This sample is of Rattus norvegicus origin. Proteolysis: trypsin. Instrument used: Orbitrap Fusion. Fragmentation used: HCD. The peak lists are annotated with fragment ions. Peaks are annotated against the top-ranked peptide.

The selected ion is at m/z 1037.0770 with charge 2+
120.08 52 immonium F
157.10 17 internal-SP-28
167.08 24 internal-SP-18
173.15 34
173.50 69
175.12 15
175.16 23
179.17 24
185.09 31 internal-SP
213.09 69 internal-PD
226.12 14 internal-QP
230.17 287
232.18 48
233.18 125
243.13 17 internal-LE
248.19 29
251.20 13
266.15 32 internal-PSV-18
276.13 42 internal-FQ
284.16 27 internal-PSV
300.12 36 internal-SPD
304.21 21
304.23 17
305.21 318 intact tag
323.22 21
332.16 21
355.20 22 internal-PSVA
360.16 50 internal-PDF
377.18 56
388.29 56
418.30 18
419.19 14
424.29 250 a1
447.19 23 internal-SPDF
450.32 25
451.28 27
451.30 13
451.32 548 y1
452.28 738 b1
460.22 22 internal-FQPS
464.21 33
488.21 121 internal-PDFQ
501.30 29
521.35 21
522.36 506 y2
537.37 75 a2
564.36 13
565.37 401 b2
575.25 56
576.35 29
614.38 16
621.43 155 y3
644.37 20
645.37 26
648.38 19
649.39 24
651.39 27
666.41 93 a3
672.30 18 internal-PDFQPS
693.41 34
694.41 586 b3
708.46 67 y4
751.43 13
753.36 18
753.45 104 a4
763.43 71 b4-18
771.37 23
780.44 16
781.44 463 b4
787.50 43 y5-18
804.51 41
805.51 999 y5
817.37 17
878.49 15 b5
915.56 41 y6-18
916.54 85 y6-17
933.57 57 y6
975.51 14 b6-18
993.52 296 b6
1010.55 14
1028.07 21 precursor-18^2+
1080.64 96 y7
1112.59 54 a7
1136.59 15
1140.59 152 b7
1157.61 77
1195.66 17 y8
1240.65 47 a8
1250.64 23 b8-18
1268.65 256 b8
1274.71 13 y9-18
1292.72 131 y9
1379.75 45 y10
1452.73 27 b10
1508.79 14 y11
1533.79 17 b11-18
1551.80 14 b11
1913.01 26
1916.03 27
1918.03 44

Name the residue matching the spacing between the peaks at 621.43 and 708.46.
The spacing of 87.03 matches serine (S), whose residue mass is 87.03.

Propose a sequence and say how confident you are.
[TMTpro]-FLESPDFQPSVAK[TMTpro] (0.99)

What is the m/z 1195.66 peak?
m/z 1195.66 is assigned as y8, that is, the last 8 residues (DFQPSVAK), charge 1+.